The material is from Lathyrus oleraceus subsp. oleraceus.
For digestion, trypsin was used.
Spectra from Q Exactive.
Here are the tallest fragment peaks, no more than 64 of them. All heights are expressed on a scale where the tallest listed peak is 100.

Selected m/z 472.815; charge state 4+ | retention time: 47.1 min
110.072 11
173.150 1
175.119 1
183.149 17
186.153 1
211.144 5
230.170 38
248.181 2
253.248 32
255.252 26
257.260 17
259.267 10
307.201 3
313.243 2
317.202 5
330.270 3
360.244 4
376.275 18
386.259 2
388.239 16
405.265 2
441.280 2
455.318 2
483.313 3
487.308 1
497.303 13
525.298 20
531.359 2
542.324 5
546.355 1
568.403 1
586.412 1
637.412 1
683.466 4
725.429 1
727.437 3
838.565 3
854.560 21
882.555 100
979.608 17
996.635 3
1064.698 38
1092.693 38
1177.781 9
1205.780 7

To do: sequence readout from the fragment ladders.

The precursor m/z of 472.815 at charge 4+ translates to a neutral mass of 1887.231 Da.

The y ladder begins at 19.018 (water plus a proton) and is read from the C-terminus:
y1 376.275: +357.257 = K(+229.16)
y3 586.412: +210.137 = a gap consistent with L/I + P
y4 683.466: +97.054 = P
Intact peptide (MH+) less the final y ion: 1204.77 = residues left unassigned

Take a proton (1.007) as the start and read the b series from the N-terminus:
b1 317.202: +316.195 = S with the terminal +229.16
b2 388.239: +71.037 = A
b3 525.298: +137.059 = H
b4 882.555: +357.257 = K(+229.16)
b5 979.608: +97.053 = P
b6 1092.693: +113.085 = L/I
b7 1205.780: +113.087 = L/I

These singly charged ions give only part of the sequence: [+229.1629]-SAHK[+229.1629]PLLP<210.137>K[+229.1629]. Mass does not tell L from I, so L stands for either.

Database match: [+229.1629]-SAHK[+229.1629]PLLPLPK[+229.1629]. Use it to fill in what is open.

LP weighs 210.137, for the gap of 210.137.
Whole peptide: calculated 1887.228 Da, measured 1887.231.

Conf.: confident, 99%
Interpreted peaks:
882.555,b4
1092.693,b6
1064.698,a6
230.170,intact tag
854.560,a4
525.298,b3
376.275,y1
183.149,PL-CO internal
979.608,b5
388.239,b2
497.303,a3
110.072,H immonium
1177.781,a7
1205.780,b7
211.144,PL internal
317.202,b1
360.244,a2
683.466,y4
455.318,y6 2+
568.403,y3-H2O
586.412,y3